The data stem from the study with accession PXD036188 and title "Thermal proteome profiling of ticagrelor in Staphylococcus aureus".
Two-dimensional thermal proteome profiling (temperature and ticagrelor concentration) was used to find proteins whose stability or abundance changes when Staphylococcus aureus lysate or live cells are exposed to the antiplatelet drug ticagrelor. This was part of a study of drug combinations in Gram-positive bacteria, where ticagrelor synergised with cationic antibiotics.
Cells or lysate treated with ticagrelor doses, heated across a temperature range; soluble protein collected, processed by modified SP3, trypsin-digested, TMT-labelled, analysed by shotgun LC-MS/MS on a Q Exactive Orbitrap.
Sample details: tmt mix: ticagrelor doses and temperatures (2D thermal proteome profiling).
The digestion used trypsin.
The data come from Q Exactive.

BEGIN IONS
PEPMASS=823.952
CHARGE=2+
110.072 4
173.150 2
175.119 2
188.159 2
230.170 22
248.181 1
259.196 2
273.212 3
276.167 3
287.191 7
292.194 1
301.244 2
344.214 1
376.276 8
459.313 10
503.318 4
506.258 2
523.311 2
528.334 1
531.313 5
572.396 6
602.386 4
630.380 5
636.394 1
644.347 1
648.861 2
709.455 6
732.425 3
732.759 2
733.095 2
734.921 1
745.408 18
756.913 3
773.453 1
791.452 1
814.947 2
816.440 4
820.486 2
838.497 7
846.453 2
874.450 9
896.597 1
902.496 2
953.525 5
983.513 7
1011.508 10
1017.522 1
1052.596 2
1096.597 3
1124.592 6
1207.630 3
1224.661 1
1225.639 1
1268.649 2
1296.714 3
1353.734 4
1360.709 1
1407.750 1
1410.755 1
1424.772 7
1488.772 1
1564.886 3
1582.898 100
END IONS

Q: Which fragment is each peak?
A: cleaved tag (230.17); b5 (745.41); y2-CH4SO (459.31); b7 (1011.51); b6 (874.45); y1 (376.28); y5-CH4SO (838.50); a7 (983.51); b1 (287.19); b8 (1124.59); y4-CH4SO (709.46); y3-CH4SO (572.40); b4 (630.38); b3 (531.31); y6-CH4SO (953.53); imm(H) (110.07); a4 (602.39); a3 (503.32); y9-CH4SO (1296.71); a8 (1096.60); b9-CH4SO (1207.63); a6 (846.45); b7++ (506.26); y2 (523.31); a1 (259.20); y7-CH4SO (1052.60); y5 (902.50); parent-H2O++ (814.95); y4 (773.45); y3 (636.39); y9 (1360.71); y6 (1017.52)

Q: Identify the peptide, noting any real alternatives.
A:
1. (tmt)-GPFVDEHLM(ox)K(tmt), 0.99

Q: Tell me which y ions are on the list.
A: y1, y2, y3, y4, y5, y6 and y9.